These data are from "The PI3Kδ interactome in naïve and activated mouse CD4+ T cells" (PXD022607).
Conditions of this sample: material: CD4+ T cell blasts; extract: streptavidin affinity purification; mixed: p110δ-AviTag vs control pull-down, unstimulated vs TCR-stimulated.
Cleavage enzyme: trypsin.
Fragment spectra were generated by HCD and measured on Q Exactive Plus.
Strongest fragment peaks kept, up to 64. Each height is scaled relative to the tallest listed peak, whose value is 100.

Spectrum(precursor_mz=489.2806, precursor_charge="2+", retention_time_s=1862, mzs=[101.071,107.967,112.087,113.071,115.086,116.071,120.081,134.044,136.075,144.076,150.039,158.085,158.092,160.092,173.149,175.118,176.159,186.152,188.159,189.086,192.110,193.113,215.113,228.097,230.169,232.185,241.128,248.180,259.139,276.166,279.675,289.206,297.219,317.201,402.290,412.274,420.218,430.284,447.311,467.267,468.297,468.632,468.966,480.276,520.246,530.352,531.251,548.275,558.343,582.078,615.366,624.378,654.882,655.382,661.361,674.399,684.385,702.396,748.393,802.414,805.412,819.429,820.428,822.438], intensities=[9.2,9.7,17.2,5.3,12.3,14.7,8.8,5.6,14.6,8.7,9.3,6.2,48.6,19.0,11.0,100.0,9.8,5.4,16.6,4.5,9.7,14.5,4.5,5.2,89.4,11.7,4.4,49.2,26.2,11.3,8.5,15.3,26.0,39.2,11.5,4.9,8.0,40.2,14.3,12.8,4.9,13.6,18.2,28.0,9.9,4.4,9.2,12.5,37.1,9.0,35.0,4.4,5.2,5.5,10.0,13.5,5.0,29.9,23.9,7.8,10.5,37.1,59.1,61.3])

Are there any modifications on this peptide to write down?
Yes, a TMT 6/10/11-plex tag on the N-terminus.

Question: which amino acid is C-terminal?
The residue is arginine (R).

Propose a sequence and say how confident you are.
[+229.1629]-SLQGSTR
Confidence: 99%

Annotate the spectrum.
101.071 is imm. Q | 112.087 is imm. R-NH3 | 158.092 is y1-NH3+ | 175.118 is y1+ | 230.169 is whole tag | 259.139 is y2-NH3+ | 276.166 is y2+ | 289.206 is a1+ | 317.201 is b1+ | 402.290 is a2+ | 412.274 is b2-H2O+ | 420.218 is y4+ | 430.284 is b2+ | 480.276 is prec-H2O++ | 530.352 is a3+ | 531.251 is y5-NH3+ | 548.275 is y5+ | 558.343 is b3+ | 615.366 is b4+ | 661.361 is y6+ | 674.399 is a5+ | 684.385 is b5-H2O+ | 702.396 is b5+

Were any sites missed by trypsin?
There are none.

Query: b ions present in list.
b1, b2, b3, b4 and b5.